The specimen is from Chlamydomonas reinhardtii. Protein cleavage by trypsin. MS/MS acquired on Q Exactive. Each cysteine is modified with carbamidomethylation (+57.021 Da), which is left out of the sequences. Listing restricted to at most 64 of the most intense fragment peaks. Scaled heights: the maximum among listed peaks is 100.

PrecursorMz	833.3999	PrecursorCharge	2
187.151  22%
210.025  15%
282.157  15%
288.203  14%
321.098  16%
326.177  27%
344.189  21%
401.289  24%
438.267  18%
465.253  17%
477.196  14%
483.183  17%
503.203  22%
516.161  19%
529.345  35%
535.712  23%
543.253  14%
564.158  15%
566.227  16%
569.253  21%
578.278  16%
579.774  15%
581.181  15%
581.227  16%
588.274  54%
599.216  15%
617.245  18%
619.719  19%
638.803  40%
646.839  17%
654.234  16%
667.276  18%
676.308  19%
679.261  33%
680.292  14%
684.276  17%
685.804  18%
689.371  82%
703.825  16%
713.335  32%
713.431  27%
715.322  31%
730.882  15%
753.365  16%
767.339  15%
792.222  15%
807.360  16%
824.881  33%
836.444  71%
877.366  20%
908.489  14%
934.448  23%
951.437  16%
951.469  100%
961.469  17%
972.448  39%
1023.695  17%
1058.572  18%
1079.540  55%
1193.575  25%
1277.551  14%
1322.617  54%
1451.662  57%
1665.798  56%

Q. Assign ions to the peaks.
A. 951.469 y7; 689.371 y5; 836.444 y6; 1451.662 y11; 1665.798 precursor; 1079.540 y8; 1322.617 y10; 529.345 y4; 824.881 precursor-NH3^2; 715.322 b6; 326.177 b3-H2O; 1193.575 y9; 401.289 y3; 934.448 y7-NH3; 569.253 b5-H2O; 288.203 y2

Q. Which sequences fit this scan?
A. TLEENQDFCQLLR
Certainty: confident, 99%
Not ruled out: none in contention

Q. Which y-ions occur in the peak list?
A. y2, y3, y4, y5, y6, y7, y8, y9, y10 and y11.

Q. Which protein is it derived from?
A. Protein-serine/threonine kinase (pdk, Q94EY4), residues 142 to 154 (shared; other genes: 2).